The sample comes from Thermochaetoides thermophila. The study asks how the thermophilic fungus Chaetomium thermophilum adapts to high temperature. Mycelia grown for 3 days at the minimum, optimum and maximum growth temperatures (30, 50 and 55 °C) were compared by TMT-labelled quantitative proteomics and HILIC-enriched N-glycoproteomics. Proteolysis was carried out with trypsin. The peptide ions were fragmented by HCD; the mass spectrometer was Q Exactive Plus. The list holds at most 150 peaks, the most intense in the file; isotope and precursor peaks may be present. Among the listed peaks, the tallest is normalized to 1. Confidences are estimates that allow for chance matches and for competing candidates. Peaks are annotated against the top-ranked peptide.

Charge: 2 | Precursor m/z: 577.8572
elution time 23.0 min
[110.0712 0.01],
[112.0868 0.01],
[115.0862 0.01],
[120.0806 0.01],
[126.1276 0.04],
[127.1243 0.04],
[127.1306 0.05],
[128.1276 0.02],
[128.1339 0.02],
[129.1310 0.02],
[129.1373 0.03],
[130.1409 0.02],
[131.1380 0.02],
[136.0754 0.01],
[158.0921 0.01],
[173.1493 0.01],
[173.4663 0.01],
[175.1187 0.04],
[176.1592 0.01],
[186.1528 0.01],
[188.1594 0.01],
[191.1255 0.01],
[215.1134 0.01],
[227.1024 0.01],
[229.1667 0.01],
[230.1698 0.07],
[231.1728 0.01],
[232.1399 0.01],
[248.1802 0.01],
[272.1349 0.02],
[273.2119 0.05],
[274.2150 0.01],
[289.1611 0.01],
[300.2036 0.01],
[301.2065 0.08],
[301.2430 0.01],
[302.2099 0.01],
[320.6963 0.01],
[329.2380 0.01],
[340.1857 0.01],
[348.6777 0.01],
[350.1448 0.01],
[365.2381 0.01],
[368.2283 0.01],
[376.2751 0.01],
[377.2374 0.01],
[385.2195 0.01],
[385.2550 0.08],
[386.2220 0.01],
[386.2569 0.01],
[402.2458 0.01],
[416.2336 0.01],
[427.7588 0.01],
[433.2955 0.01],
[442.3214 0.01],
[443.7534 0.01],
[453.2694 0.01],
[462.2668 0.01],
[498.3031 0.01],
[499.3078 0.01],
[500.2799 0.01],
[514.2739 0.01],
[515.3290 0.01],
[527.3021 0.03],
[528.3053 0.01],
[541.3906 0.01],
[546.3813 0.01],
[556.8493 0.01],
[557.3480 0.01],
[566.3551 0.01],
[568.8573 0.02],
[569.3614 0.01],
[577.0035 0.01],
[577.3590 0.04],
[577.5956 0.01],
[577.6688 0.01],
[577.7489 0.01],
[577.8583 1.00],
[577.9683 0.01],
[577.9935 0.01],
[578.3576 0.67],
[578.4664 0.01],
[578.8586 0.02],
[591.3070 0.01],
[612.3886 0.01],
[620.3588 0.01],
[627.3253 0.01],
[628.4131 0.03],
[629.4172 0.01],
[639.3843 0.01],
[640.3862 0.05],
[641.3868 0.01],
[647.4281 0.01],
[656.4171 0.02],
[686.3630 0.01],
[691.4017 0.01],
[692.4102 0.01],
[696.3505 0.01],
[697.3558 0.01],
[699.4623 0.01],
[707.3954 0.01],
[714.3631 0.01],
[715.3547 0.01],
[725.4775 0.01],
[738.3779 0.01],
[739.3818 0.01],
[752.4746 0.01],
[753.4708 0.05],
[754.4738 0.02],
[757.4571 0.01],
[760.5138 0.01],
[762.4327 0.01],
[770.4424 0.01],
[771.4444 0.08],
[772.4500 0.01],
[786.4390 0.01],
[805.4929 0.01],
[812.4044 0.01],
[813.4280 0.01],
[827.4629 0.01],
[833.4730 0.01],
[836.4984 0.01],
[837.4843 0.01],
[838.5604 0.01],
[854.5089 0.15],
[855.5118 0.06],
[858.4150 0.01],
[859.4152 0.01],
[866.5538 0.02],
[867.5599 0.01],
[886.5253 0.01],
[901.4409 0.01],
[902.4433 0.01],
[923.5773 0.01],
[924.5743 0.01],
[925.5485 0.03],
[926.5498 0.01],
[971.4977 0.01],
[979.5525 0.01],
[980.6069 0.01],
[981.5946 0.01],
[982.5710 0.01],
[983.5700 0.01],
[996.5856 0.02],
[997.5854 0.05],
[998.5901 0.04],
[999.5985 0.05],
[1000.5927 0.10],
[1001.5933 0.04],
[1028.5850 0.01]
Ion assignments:
y1	175.1187
y2	232.1399
y3	289.1611
y4	402.2458
y5	515.3290
y6	628.4131
y7	757.4571
y8	854.5089
y8²⁺	427.7588
b1	301.2065
b3	527.3021
b4	640.3862
b5	753.4708
b6	866.5538
b7	923.5773
y1-NH3	158.0921
y2-NH3	215.1134
y3-NH3	272.1349
y4-NH3	385.2195
y5-NH3	498.3031
y8-H2O	836.4984
y8-NH3	837.4843
a1	273.2119
a3	499.3078
a4	612.3886
a5	725.4775
a6	838.5604
precursor-H2O²⁺	568.8573
precursor²⁺	577.8583
internal PE	227.1024
internal PEI	340.1857
internal PEIL	453.2694
internal PEILL	566.3551
Imm-R-NH3	112.0868
intact tag	230.1698
tag reporter	126.1276
tag reporter	127.1243
tag reporter	127.1306
tag reporter	128.1276
tag reporter	128.1339
tag reporter	129.1310
tag reporter	129.1373
tag reporter	130.1409
tag reporter	131.1380
intact tag isotope	231.1728
a1 isotope	274.2150
b1 isotope	302.2099
y4-NH3 isotope	386.2220
b3 isotope	528.3053
precursor-H2O²⁺ isotope	569.3614
precursor²⁺ isotope	578.3576
precursor²⁺ 2nd isotope	578.8586
y6 isotope	629.4172
b4 isotope	641.3868
b5 isotope	754.4738
y8 isotope	855.5118
b6 isotope	867.5599
b7 isotope	924.5743
Candidate: [TMT6plex]-APEILLGGR
Confidence: 99%
Monoisotopic mass: 1153.7022 Da | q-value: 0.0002 | Protein: Cyclin-dependent kinase 1 (CTHT_0041820, G0SAC8) | Residues: 191-199 | Organism: Chaetomium thermophilum | Precursor neutral mass: 1153.700 Da
Probable second peptide in the scan: [TMT6plex]-VLVDDPLR (2+), giving y3 385.2550, b2 442.3214, y4 500.2799, b3 541.3906, b4 656.4171, b5 771.4444, y7 827.4629